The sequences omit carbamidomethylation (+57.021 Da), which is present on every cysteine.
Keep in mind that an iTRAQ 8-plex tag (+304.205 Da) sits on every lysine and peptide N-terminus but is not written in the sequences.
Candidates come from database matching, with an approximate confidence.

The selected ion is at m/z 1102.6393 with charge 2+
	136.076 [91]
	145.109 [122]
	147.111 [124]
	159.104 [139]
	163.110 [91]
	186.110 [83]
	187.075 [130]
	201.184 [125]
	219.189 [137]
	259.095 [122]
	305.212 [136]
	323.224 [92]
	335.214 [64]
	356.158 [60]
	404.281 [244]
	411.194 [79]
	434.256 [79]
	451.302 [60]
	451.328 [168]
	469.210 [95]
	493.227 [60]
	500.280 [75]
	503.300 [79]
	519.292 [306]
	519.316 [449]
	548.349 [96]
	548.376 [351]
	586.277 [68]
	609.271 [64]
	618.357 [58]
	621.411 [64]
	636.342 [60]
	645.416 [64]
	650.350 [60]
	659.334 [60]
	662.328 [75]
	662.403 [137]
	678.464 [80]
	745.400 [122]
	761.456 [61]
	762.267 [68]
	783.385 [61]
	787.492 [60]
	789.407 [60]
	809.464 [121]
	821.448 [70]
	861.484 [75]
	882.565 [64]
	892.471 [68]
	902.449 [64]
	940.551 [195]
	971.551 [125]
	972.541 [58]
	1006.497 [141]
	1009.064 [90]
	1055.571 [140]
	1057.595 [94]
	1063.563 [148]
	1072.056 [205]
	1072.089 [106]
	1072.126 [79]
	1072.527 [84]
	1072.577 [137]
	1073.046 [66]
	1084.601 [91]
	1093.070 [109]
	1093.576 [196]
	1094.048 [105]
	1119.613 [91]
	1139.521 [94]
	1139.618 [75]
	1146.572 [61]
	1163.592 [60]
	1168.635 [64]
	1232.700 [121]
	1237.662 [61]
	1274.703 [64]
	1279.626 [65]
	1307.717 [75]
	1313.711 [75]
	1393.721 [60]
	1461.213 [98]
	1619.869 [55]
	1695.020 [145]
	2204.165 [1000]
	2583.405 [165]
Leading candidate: VDPEFNLIYFNPK
How sure: firm
Modified residues: only the fixed ones | Chemical formula: C91[13C]14H158N22[15N]2O27 | Calculated mass: 2203.2139 Da | Error: +22.8 ppm | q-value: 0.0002
Fragment assignments:
y2: 548.376
y3: 662.403
y5: 972.541
b1: 404.281
b2: 519.316
b4: 745.400
b5: 892.471
b6: 1006.497
b7: 1119.613
b8: 1232.700
immonium Y: 136.076
tag ion: 305.212

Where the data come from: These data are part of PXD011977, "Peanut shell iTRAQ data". Taxonomy: Arachis hypogaea. Experimental condition: run type: fraction series; material: shell; extract: high-pH reversed-phase peptide fraction; itraq channels: mixed treatment conditions. Digestion was done with trypsin. Measurements were performed with TripleTOF 5600 as the instrument.